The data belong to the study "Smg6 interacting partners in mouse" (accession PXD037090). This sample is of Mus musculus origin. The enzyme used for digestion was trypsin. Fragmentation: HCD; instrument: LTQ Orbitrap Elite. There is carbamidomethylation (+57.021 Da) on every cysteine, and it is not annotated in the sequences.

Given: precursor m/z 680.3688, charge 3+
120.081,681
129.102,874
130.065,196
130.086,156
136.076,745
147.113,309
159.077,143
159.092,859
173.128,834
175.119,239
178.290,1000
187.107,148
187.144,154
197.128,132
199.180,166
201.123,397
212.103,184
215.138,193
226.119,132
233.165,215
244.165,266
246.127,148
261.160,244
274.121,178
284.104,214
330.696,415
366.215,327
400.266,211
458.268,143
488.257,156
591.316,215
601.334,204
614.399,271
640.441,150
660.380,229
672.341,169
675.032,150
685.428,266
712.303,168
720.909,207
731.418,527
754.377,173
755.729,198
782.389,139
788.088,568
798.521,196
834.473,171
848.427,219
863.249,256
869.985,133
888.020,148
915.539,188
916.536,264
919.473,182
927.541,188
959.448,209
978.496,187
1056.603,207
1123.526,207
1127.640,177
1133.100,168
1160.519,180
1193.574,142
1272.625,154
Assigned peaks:
159.092,W immonium
175.119,y1
284.104,b2-17
400.266,y3
614.399,y5
685.428,y6
720.909,y13^2+
798.521,y7
834.473,y15^2+
869.985,y16^2+
1056.603,y9
1127.640,y10
Leading candidate: WNAQVAEIAEELATLPKR, probability 99%
Modified residues: none | Precursor error: -0.1 ppm | Share of listed intensity explained: 18% | Bond coverage: 10 of 17 | Protein's organism: Mus musculus | Measured neutral mass: 2038.085 Da